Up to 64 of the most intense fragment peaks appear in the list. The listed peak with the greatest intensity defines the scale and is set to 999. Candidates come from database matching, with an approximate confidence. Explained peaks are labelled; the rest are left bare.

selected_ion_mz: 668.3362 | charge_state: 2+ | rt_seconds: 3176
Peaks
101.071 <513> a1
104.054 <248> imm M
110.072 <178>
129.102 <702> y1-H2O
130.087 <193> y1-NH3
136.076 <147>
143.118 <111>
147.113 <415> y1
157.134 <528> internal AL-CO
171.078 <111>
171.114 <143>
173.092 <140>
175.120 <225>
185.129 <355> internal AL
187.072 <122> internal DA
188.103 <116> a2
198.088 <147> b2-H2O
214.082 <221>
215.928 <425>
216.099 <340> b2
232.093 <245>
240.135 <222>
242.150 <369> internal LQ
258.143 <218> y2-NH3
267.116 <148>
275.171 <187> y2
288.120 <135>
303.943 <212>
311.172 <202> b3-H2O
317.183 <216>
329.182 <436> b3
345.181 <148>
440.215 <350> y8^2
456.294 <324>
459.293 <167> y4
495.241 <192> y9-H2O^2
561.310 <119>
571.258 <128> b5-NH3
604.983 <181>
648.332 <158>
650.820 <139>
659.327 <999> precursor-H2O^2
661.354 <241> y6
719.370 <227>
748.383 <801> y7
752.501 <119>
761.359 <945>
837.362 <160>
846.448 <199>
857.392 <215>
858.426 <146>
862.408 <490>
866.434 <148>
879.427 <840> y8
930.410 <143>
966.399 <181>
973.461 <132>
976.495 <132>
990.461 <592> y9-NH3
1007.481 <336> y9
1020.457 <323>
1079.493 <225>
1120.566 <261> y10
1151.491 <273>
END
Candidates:
1) QSLQMSSDALQK: confident, 99%
PTMs: none
Elemental formula: C54H94N16O21S
Theoretical neutral mass: 1334.6500 Da
Precursor error: +5.9 ppm
Cleavages seen: 8 of 11
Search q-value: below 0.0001
Protein match: Golgb1 protein (Golgb1, B2RWW2)
Precursor neutral mass: 1334.658 Da
Stretches of unproven order: Q1-S2, S7-D8, A9-L10

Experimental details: Origin (species): Mus musculus. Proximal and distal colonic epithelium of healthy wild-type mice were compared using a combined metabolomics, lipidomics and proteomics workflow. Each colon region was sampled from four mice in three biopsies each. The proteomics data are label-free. Recorded for this sample: genotype: wild type; health: healthy. Peptides were produced with trypsin as the protease. Tandem mass spectra were obtained on Q Exactive HF-X by means of HCD fragmentation.